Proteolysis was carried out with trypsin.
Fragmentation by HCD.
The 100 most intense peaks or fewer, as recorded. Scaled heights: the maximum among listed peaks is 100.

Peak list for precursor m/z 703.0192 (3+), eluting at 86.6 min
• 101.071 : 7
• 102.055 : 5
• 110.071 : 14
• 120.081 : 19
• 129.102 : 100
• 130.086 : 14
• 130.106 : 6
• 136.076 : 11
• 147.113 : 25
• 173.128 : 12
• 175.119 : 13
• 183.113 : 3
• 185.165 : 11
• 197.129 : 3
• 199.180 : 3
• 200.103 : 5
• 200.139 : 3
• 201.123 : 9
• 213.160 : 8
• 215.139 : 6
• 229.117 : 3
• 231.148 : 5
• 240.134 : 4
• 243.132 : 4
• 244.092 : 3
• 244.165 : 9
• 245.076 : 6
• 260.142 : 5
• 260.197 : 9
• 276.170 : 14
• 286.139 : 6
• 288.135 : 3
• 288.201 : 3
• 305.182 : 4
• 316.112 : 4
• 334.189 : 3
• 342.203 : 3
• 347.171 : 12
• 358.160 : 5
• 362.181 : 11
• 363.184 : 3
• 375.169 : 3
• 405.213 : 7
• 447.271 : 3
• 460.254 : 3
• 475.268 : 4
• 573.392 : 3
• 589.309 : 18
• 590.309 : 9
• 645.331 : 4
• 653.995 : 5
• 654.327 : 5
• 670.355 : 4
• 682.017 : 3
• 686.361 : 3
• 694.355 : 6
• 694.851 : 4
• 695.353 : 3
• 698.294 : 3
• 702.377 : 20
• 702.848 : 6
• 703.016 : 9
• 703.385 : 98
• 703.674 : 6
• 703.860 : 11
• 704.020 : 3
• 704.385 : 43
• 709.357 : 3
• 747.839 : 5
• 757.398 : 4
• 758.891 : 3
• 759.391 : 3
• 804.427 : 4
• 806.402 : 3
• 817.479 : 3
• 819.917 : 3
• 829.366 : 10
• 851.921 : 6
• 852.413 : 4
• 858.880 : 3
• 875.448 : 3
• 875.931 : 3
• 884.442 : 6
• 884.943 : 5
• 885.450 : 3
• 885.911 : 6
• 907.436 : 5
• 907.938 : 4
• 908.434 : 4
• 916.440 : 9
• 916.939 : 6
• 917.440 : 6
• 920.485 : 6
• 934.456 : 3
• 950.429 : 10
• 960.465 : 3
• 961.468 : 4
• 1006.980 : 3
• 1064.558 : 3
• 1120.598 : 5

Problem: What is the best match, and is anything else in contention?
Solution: FKEGEVTTM[+15.9949]NHEDLSLLK
Conf.: almost certain, 99%

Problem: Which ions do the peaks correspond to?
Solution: 102.055 imm(E), 110.071 imm(H), 120.081 imm(F), 129.102 y1-H2O, 130.086 y1-NH3, 130.106 y1-H2O M+1, 147.113 y1, 260.197 y2, 276.170 b2, 286.139 int GEV, 316.112 int EGE, 358.160 int EDL, 405.213 b3, 573.392 y5, 653.995 y17³⁺, 654.327 y17³⁺ M+1, 703.016 precursor³⁺, 709.357 y12²⁺, 758.891 y13²⁺, 759.391 y13²⁺ M+1, 819.917 y15-CH4SO²⁺, 851.921 y15²⁺, 858.880 b15-H2O²⁺, 884.442 y16-CH4SO²⁺, 884.943 y16-CH4SO²⁺ M+1, 885.450 y16-CH4SO²⁺ M+2, 907.436 y16-H2O²⁺, 907.938 y16-H2O²⁺ M+1, 908.434 y16-H2O²⁺ M+2, 916.440 y16²⁺, 916.939 y16²⁺ M+1, 917.440 y16²⁺ M+2